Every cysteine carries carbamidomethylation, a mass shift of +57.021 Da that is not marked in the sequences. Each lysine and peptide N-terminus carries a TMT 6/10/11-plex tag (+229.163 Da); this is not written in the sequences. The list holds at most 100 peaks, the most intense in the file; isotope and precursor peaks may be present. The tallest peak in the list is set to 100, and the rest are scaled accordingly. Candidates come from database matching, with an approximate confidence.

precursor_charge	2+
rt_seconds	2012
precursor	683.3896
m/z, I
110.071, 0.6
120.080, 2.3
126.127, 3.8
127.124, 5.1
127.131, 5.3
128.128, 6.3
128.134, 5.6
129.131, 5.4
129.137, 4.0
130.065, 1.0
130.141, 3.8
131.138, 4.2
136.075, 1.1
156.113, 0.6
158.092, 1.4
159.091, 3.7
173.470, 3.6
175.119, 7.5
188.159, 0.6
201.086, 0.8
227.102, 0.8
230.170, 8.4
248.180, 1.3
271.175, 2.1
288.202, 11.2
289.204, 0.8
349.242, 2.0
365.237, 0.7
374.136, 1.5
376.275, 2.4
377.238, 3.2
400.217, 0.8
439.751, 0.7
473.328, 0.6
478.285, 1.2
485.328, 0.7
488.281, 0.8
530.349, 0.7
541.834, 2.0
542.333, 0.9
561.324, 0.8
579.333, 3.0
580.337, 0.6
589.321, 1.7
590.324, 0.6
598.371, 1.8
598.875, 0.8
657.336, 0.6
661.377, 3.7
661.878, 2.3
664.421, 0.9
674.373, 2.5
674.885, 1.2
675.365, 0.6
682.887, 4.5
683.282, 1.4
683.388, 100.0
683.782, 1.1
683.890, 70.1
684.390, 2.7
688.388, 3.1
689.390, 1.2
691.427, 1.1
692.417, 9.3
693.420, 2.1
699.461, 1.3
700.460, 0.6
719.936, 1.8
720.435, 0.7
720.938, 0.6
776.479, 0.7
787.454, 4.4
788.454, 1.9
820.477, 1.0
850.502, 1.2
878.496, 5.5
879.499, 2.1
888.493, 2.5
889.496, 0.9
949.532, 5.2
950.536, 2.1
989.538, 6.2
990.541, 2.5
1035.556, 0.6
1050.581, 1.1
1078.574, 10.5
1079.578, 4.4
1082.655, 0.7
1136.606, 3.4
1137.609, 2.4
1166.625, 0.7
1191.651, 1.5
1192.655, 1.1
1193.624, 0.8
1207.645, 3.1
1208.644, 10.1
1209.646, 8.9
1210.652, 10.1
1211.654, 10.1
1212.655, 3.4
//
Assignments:
175.119 → y1 +R
288.202 → y2 +L
488.281 → y4 +AE
888.493 → y7 +TLW
989.538 → y8 +T
377.238 → b1 +F
478.285 → b2 +T
579.333 → b3 +T
692.417 → b4 +L
878.496 → b5 +W
949.532 → b6 +A
1078.574 → b7 +E
1191.651 → b8 +L
158.092 → y1-NH3
271.175 → y2-NH3
400.217 → y3-NH3
657.336 → y5-NH3
561.324 → b3-H2O
349.242 → a1
664.421 → a4
850.502 → a5
1050.581 → a7
683.388 → p^2
201.086 → internal-AE
120.080 → F immonium
159.091 → W immonium
230.170 → cleaved tag
126.127 → reporter
127.124 → reporter
127.131 → reporter
128.128 → reporter
128.134 → reporter
129.131 → reporter
129.137 → reporter
130.141 → reporter
131.138 → reporter
289.204 → y2 13C
580.337 → b3 13C
683.890 → p^2 13C
684.390 → p^2 13C2
693.420 → b4 13C
879.499 → b5 13C
889.496 → y7 13C
950.536 → b6 13C
990.541 → y8 13C
1079.578 → b7 13C
1192.655 → b8 13C
Rank 1: FTTLWAELR
Confidence in the match: almost certain
Mods: only the fixed ones
Theoretical neutral mass: 1364.7655 Da
Explained intensity: 74%
Source protein: GH18 domain-containing protein (CTHT_0065200, G0SG65)
Residues: 67-75
Protein's organism: Chaetomium thermophilum

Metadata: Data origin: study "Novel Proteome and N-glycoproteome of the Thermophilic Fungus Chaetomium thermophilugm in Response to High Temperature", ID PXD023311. The biological source of the sample is Thermochaetoides thermophila. Sample conditions: strain: CGMCC 3.17990; material: mycelium; medium: CCM medium; time: 3 days growth; temperature: 30, 50 and 55 °C mixed in one TMT set; fraction: 7. Protein cleavage by trypsin. MS/MS on Q Exactive Plus, fragmentation by HCD.